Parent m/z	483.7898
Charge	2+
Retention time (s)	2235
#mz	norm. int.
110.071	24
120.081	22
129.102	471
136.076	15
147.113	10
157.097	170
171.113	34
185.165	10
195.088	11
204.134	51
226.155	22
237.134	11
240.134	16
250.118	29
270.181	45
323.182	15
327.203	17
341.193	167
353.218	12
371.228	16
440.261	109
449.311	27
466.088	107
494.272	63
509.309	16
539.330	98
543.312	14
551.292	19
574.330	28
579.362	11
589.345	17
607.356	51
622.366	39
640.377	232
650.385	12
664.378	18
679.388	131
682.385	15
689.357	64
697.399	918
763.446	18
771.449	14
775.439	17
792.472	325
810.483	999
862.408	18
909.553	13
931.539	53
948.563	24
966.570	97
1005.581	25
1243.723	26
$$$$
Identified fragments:
H immonium 110.071
a2 129.102
y1 147.113
b2 157.097
int. LG 171.113
int. HG 195.088
y2 204.134
int. VH 237.134
b3 270.181
y3-H2O 323.182
b4 327.203
y3 341.193
int. VLGT 371.228
y4 440.261
b6-H2O 509.309
y5 539.330
y6-H2O 622.366
y6 640.377
y7-H2O 679.388
y7 697.399
b8 763.446
y8-H2O 792.472
y8 810.483
y9 909.553
parent 966.570
Match: GVLGTVVHGK
Assignment confidence: 99%
Next best: nothing close
Calculated monoisotopic mass: 965.5658 Da
Intensity explained: 84%
Bonds covered: 9 of 9
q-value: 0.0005
Species: Homo sapiens
Neutral mass: 965.565 Da

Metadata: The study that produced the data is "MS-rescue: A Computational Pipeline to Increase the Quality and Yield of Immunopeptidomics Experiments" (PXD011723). The sample was sourced from Homo sapiens. Conditions of this sample: strain: Jurkat; material: cells; health: T-cell acute lymphoblastic leukemia; treatment: lysis with Triton X-100; dose: 0.113% (w/v); detergent concentration: high relative to critical micelle concentration; extract: HLA class I immunoprecipitation (W6/32); fraction: pooled odd fractions. The peptides were not produced by a protease digestion step. Analysis was carried out on Orbitrap Fusion Lumos.